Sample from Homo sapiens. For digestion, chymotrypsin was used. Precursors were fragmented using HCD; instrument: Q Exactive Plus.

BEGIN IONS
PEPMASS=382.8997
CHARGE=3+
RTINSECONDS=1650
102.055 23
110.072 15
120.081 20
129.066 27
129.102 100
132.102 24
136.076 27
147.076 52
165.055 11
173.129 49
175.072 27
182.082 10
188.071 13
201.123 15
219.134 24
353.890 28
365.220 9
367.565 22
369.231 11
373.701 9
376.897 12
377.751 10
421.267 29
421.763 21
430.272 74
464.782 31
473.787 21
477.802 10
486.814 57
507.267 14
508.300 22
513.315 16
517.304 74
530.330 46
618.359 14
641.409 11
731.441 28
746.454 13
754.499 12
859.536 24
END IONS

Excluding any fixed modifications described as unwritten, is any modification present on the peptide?
No, none to report.

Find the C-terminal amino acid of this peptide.
Leucine or isoleucine [L/I].

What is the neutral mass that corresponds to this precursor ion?
1145.677 Da; that is (m/z − 1.00728) times 3.

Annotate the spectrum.
132.10  y1 +L
219.13  y2 +S
731.44  y6
859.54  y7 +K
430.27  y7(2+)
486.81  y8(2+) +L
530.33  y9(2+) +S
353.89  y9(3+)
175.07  b2 +SS
464.78  b8(2+)
508.30  b9(2+) +S
201.12  y2-H2O
421.27  y7-H2O(2+)
421.76  y7-NH3(2+)
147.08  a2
376.90  p-H2O(3+)
513.32  internal-KERV
102.06  immonium E

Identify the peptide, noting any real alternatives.
SSLKERVKSL
ID confidence: high, 99%